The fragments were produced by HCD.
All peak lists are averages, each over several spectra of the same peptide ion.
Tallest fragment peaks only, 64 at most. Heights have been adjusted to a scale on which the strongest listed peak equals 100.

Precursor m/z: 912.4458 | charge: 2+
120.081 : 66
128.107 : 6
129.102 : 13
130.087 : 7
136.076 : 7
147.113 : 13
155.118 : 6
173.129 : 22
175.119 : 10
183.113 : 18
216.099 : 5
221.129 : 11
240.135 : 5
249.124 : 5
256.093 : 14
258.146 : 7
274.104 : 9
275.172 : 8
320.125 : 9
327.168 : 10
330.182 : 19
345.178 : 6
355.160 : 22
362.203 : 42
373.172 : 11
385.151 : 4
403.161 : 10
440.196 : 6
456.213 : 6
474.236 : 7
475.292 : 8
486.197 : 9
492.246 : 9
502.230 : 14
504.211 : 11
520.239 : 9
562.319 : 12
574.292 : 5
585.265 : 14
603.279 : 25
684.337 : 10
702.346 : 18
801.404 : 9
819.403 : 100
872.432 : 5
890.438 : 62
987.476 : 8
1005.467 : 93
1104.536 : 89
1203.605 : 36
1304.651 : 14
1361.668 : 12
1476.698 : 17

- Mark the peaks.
  147.113 → y1+ +K
275.172 → y2+ +Q
362.203 → y3+ +S
475.292 → y4+ +I
562.319 → y5+ +S
890.438 → y8+ +APC[Carbamidomethyl]
1104.536 → y10+ +VD
1203.605 → y11+ +V
1304.651 → y12+ +T
1361.668 → y13+ +G
1476.698 → y14+ +N[Deamidated]
520.239 → b5+
129.102 → y1-H2O+
130.087 → y1-NH3+
258.146 → y2-NH3+
345.178 → y3-NH3+
872.432 → y8-H2O+
183.113 → b2-H2O+
330.182 → b3-H2O+
502.230 → b5-H2O+
603.279 → b6-H2O+
702.346 → b7-H2O+
987.476 → b10-H2O+
173.129 → a2+
492.246 → a5+
216.099 → int SQ
221.129 → int TF-CO
249.124 → int TF
256.093 → int N[Deamidated]GT-H2O
274.104 → int N[Deamidated]GT
320.125 → int FN[Deamidated]G
373.172 → int N[Deamidated]GTV
120.081 → imm(F)

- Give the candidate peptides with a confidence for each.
  VTFN[Deamidated]GTVVDAPC[Carbamidomethyl]SISQK (99%)

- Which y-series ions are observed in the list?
  y1, y2, y3, y4, y5, y8, y10, y11, y12, y13 and y14.